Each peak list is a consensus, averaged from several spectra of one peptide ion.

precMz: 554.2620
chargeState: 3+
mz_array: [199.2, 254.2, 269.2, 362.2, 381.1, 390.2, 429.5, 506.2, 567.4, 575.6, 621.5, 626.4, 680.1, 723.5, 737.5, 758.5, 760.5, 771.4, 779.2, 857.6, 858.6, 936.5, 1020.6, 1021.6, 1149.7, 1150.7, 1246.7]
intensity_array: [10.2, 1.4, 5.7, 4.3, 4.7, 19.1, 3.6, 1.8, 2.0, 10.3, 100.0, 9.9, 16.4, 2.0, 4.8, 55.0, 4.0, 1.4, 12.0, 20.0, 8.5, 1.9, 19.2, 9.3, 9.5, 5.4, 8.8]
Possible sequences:
1. NGDQPEYVHPYSVR: fairly confident, 90%
PTMs: none; Explained intensity: 73%; Cleavages seen: 6 of 13; Order taken from the database: N1-Q4, P10-R14
Labelled peaks: y5+ (621.5) | y6+ (758.5) | y7+ (857.6) | y8+ (1020.6) | y9++ (575.6) | y9+ (1149.7) | y8+ M+1 (1021.6) | y10+ (1246.7) | y7+ M+1 (858.6) | b3-H2O+ (269.2) | y9+ M+1 (1150.7) | y7++ (429.5)

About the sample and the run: Taxon: Zea mays. Ion dissociation was performed by HCD. Fragment tolerance: 0.5 m/z.